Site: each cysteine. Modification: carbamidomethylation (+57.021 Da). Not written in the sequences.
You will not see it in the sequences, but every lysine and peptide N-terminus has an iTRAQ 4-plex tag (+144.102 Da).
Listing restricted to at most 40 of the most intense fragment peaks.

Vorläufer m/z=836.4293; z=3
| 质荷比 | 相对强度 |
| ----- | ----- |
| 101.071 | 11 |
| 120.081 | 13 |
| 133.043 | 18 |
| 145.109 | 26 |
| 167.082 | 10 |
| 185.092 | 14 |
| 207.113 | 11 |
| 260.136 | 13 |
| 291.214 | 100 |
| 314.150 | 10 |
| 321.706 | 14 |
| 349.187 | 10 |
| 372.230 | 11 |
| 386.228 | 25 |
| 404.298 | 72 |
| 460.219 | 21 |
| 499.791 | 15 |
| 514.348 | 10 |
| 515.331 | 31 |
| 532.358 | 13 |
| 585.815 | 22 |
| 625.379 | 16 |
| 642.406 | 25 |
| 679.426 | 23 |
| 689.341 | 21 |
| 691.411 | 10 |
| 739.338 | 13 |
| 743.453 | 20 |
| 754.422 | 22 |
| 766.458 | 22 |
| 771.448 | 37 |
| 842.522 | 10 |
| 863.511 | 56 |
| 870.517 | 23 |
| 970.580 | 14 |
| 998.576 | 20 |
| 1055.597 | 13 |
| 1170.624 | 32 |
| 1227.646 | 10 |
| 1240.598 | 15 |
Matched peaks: imm Q = 101.07; imm F = 120.08; imm C(cam) = 133.04; cleaved tag = 145.11; PS-H2O internal = 167.08; PS internal = 185.09; y1 = 291.21; b4^2 = 321.71; b5^2 = 386.23; y2 = 404.30; QPSF internal = 460.22; b7^2 = 499.79; y3-H2O = 514.35; y3-NH3 = 515.33; y3 = 532.36; b9^2 = 585.82; b4-NH3 = 625.38; b4 = 642.41; y4 = 679.43; a5 = 743.45; b5-NH3 = 754.42; y5 = 766.46; b5 = 771.45; a6 = 842.52; y6 = 863.51; b6 = 870.52; a7 = 970.58; b7 = 998.58; b8 = 1055.60; b9 = 1170.62; b10 = 1227.65
Call: LLRDEVQGN(deam)GCEQPSFQIK (0.99)
PTMs: deamidation on N9
Molecular formula: C102[13C]6H175N29[15N]2O35S
Monoisotopic mass: 2506.2730 Da
Protein: Heat shock protein beta-9 (Hspb9, Q9DAM3)
Precursor neutral mass: 2506.266 Da
Residues the ladder does not order: L1-D4, C11-Q13

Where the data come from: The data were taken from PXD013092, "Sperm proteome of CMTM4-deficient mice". Derived from Mus musculus. Conditions of this sample: material: sperm; itraq mix: Cmtm4 knockout and wild type. Protease for the digest: trypsin. The peptides were measured on Q Exactive.